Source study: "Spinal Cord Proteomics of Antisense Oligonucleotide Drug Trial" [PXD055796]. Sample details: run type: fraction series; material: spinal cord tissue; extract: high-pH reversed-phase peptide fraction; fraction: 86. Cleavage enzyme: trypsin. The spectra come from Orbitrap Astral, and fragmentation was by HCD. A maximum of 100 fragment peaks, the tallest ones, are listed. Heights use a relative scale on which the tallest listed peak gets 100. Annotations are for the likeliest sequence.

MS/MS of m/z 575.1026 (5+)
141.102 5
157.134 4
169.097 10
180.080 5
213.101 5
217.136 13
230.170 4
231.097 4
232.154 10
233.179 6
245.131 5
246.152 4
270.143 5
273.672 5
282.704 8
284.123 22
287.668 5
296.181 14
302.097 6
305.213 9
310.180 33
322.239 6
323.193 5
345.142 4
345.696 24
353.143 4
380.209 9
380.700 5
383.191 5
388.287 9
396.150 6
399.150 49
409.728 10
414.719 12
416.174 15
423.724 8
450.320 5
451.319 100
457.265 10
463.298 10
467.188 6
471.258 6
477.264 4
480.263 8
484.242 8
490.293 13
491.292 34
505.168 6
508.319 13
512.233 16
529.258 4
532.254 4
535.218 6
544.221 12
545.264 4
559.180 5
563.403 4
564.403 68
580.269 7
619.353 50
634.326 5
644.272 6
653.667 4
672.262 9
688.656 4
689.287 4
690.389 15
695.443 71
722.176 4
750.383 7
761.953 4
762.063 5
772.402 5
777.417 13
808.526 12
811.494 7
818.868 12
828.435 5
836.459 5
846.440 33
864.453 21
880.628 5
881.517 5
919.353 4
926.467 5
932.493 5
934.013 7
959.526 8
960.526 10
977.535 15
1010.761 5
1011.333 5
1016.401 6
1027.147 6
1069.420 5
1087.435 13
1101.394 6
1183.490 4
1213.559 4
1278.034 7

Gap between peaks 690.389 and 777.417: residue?
The interval measures 87.028 and matches serine (S), residue mass 87.032.

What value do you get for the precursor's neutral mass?
2870.477 Da, calculated as (m/z − 1.00728) × 5.

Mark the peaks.
451.32 -> y1 +K[TMTpro] | 564.40 -> y2 +L | 282.70 -> y2++ | 695.44 -> y3 +M | 808.53 -> y4 +I | 491.29 -> b1 +[TMTpro]-W | 619.35 -> b2 +Q | 690.39 -> b3 +A | 777.42 -> b4 +S | 864.45 -> b5 +S | 977.54 -> b6 +L | 846.44 -> b5-H2O | 959.53 -> b6-H2O | 463.30 -> a1 | 836.46 -> a5 | 141.10 -> int PA-CO | 169.10 -> int PA | 217.14 -> int IM-CO | 231.10 -> int TE | 245.13 -> int IM | 284.12 -> int PAD | 302.10 -> int ADD | 345.14 -> int TEN | 399.15 -> int PADD | 416.17 -> int TENA | 505.17 -> int C[Carbamidomethyl]TEN | 512.23 -> int PADDL | 672.26 -> int PADDLC[Carbamidomethyl] | 305.21 -> whole tag

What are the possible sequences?
[TMTpro]-WQASSLPADDLC[Carbamidomethyl]TENAIMLK[TMTpro]
Confidence: 99%

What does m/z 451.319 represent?
That peak, m/z 451.319, is y1: the last residue (K), charge 1+.

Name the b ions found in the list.
b1, b2, b3, b4, b5 and b6.